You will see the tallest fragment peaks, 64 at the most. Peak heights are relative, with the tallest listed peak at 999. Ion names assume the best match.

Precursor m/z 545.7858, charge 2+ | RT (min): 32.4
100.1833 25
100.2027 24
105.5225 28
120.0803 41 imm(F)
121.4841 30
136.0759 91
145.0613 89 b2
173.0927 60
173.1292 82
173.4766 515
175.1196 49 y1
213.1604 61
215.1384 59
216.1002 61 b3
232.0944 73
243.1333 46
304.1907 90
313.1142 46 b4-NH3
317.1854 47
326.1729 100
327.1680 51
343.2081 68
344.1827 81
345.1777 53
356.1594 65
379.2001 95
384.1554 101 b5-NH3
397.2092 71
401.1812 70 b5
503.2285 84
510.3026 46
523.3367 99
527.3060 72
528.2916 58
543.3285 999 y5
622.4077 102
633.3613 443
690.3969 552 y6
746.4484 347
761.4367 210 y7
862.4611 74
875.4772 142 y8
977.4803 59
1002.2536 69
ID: SGANAFPSALR
Certainty: 0.99
PTMs: none
Molecular formula: C47H75N15O15
Theoretical neutral mass: 1089.5567 Da
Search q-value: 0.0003
Stretches of unproven order: S1-G2, P7-L10

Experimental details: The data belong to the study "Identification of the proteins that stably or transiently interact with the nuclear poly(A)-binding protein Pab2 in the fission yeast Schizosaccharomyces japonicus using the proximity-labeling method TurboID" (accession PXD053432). Sample: Schizosaccharomyces japonicus. Sample conditions: material: vegetative cells; genotype: Pab2-TurboID fusion; treatment: bait: Pab2-TurboID proximity labeling; extract: streptavidin enrichment of biotinylated proteins. The proteins had been digested by trypsin. Fragment spectra were generated by HCD and measured on Orbitrap Fusion.